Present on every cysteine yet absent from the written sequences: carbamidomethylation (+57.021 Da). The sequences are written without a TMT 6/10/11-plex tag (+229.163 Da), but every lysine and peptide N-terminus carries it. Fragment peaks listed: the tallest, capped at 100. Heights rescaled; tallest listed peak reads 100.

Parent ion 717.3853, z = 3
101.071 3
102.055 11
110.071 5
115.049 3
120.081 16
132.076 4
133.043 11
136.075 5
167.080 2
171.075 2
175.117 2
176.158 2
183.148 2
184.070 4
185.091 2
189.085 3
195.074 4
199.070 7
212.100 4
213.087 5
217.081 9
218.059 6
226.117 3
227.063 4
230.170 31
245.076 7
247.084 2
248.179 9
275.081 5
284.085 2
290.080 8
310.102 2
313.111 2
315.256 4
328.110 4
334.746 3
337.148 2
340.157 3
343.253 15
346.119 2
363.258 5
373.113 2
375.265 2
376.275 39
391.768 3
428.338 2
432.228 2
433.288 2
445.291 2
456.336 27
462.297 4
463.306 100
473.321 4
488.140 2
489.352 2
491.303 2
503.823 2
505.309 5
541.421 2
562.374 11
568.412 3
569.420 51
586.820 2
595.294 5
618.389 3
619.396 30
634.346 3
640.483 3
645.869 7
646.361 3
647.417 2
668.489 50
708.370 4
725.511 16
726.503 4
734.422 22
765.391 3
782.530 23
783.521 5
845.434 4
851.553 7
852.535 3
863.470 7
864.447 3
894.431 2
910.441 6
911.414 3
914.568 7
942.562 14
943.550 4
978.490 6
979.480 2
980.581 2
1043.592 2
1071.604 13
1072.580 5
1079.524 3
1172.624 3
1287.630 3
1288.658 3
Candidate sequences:
1. LLLVGGCETDEDGVSK	99%
Mods: only the fixed ones
Formula: C86[13C]8H158N20[15N]2O32S
Theoretical neutral mass: 2149.1342 Da
Precursor error: -0.1 ppm
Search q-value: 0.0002
Protein: NBAS subunit of NRZ tethering complex (NBAS, A0A8V0XHP1)
Order not shown by the fragments: none
Ion assignments: 102.055 = immonium E, 115.049 = int. GG, 133.043 = immonium C(cam), 189.085 = int. TD-CO, 199.070 = int. TD-H2O, 217.081 = int. TD, 218.059 = int. GC, 230.170 = cleaved tag, 245.076 = int. DE, 275.081 = int. GGC, 290.080 = int. CE, 315.256 = a1, 343.253 = b1, 376.275 = y1, 428.338 = a2, 456.336 = b2, 463.306 = y2, 541.421 = a3, 562.374 = y3, 569.420 = b3, 619.396 = y4, 668.489 = b4, 725.511 = b5, 734.422 = y5, 782.530 = b6, 863.470 = y6, 914.568 = a7, 942.562 = b7, 978.490 = y7, 1071.604 = b8

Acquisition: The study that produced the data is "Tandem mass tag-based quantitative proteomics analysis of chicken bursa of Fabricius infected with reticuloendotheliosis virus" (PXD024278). Taxonomy: Gallus gallus. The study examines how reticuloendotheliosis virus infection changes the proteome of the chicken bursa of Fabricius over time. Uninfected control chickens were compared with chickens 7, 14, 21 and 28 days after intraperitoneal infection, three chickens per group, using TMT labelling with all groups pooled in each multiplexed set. Digestion: trypsin. The fragmentation method was HCD, and the measurements were made on Q Exactive Plus.